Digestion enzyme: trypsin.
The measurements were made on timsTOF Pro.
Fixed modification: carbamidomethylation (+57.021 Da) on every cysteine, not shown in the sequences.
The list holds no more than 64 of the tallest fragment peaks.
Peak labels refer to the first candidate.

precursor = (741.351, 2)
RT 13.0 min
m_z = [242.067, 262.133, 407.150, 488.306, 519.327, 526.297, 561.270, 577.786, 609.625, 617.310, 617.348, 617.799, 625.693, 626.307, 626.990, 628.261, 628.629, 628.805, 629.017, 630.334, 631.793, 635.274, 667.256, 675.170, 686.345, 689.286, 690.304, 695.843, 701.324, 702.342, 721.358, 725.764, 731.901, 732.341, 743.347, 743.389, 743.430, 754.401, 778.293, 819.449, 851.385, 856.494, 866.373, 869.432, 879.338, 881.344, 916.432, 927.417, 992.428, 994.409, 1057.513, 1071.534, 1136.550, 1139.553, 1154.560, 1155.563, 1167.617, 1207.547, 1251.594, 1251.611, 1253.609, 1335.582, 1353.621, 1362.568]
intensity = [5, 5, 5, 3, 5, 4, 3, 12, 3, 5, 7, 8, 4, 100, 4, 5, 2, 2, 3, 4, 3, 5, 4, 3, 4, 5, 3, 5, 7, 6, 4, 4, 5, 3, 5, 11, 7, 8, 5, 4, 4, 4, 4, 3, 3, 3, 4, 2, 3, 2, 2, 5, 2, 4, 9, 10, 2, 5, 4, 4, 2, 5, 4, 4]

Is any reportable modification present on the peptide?
Yes, the peptide bears deamidation on N7.

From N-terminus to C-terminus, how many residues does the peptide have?
It has 13 residues.

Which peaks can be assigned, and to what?
- y4, 488.306
- y10++, 577.786
- y11-H2O++, 617.310
- y5, 617.348
- y11-NH3++, 617.799
- y11++, 626.307
- PPSTN[Deamidated]H internal, 635.274
- parent-H2O++, 732.341
- y6, 754.401
- y7, 869.432
- b9, 994.409
- y9, 1057.513
- y10-H2O, 1136.550
- y10, 1154.560
- y10 iso1, 1155.563
- y11, 1251.611
- b12, 1335.582

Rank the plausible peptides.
{"TEPPSTN[Deamidated]HEDILK": 0.99}

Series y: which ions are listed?
y4, y5, y6, y7, y9, y10 and y11.

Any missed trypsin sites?
Count: 0.

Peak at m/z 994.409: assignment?
m/z 994.409 corresponds to b9, i.e. the first 9 residues (TEPPSTNHE), charge 1+.